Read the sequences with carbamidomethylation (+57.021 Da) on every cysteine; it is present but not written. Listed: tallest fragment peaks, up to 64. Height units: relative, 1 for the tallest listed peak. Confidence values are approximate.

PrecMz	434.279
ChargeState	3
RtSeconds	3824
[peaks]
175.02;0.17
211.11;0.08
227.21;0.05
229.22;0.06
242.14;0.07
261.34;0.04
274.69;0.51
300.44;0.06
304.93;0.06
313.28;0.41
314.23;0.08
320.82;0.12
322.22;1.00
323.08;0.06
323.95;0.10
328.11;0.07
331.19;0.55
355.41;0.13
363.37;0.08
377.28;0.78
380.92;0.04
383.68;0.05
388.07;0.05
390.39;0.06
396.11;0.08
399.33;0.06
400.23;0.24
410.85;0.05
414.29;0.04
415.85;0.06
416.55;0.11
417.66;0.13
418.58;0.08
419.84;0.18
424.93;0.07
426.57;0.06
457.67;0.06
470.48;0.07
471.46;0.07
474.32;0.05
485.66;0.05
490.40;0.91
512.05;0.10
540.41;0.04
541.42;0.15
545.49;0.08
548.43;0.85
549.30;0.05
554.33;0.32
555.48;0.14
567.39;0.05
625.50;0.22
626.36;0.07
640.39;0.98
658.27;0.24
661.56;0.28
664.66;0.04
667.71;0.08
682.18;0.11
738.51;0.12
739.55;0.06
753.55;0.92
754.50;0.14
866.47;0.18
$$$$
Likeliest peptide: KLAPMVIILFR (prob. 99%)
PTMs: none
Calculated mass: 1299.8101 Da
Precursor neutral mass: 1299.815 Da
Peptide ends: one end was not made by the enzyme
Residues the ladder does not order: K1-A3, P4-M5
Ion assignments:
y1	175.02
y2	322.22
y4	548.43
y4²⁺	274.69
y5	661.56
y5²⁺	331.19
y6²⁺	380.92
b3	313.28
b5	541.42
b6	640.39
b6²⁺	320.82
b7	753.55
b7²⁺	377.28
b8	866.47
b9²⁺	490.40
y4 13C	549.30
b7 13C	754.50

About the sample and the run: The sample is from Oncorhynchus mykiss. Recorded for this sample: material: egg; extract: 1% SDS lysate, in-gel trypsin digest. Digestion of the proteins employed trypsin. The fragmentation method was CID, and the measurements were made on LTQ Orbitrap Elite. Fragment m/z values are accurate only to about 0.5.